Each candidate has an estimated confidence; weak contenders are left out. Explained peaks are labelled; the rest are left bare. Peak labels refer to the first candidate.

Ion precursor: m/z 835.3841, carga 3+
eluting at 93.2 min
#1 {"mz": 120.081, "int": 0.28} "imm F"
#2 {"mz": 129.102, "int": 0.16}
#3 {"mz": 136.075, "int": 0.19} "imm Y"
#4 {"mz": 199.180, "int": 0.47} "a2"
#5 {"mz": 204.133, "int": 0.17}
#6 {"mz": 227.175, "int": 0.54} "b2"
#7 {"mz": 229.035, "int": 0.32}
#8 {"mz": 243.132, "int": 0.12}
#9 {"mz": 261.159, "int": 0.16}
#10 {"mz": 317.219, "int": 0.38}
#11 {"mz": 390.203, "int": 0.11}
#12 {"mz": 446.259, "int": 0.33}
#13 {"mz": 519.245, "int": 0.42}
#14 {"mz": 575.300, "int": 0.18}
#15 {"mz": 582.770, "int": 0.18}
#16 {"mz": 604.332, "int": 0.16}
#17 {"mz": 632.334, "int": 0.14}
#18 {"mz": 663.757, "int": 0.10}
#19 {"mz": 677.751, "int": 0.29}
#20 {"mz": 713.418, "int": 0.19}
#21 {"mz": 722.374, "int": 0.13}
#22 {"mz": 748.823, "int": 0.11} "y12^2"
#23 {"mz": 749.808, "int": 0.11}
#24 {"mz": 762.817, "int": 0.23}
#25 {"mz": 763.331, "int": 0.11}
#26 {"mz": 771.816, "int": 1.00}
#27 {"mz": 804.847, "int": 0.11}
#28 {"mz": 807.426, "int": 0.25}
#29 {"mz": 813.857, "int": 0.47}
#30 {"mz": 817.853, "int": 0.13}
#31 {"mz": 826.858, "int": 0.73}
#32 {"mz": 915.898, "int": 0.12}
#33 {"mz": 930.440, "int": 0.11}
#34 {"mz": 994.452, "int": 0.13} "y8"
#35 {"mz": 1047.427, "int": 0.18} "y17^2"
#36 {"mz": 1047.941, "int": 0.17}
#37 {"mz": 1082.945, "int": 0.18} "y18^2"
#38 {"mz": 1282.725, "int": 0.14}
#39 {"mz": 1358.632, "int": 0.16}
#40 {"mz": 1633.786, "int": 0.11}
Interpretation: LLLAGYDDFN(deam)C(cam)NIWDAM(ox)KGDR
Confidence in the match: long shot
Close rivals: LLLAGYDDFNC(cam)N(deam)IWDAM(ox)KGDR, long shot
Too few site-determining ions to place the modification firmly.

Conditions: The sample material stems from Homo sapiens. Recorded for this sample: material: frontal cortex; clinical group: Alzheimer's disease. Peptides were produced with trypsin as the protease. Spectra were acquired by HCD fragmentation; the instrument was Orbitrap Eclipse.